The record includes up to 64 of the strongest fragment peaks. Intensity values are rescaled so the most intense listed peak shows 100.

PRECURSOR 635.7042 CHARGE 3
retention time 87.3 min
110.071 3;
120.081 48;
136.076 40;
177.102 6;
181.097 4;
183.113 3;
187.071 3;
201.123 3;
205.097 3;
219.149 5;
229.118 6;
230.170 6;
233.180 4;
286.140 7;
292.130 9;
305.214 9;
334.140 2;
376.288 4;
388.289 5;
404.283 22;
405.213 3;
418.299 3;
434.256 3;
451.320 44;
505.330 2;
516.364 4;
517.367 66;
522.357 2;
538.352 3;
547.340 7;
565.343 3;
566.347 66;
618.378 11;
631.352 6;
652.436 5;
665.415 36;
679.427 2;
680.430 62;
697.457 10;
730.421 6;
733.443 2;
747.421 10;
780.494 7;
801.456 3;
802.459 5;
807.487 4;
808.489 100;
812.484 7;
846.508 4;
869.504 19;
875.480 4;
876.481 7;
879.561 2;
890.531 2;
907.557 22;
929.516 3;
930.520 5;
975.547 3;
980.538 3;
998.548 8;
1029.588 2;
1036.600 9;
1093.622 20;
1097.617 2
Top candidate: (+304.21)-VLYQVEGFVDK(+304.21)
Probability correct: 99%
Monoisotopic mass: 1904.0904 Da
Precursor error: +0.2 ppm
Backbone bonds with an ion: 10 of 10
Taxon: Rattus norvegicus
Assigned peaks:
mz,ion
808.489,b4
517.367,b2
566.347,y2
680.430,b3
120.081,Imm-F
451.320,y1
136.076,Imm-Y
665.415,y3
907.557,b5
404.283,b1
1093.622,b7
869.504,y5
1036.600,b6
305.214,cleaved tag
292.130,internal YQ
998.548,y6
780.494,a4
286.140,internal VEG
812.484,y4
177.102,internal GF-CO
229.118,internal VE
652.436,a3
376.288,a1
187.071,internal EG
201.123,internal VE-CO
405.213,internal LYQ
205.097,internal GF
980.538,y6-H2O
879.561,a5
334.140,internal EGF
890.531,b5-NH3
1097.617,y7

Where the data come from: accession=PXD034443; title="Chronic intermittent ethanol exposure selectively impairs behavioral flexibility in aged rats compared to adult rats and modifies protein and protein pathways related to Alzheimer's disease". The sample was obtained from Rattus norvegicus. Enzymatic digestion was performed using trypsin. Tandem mass spectra were obtained on Q Exactive HF.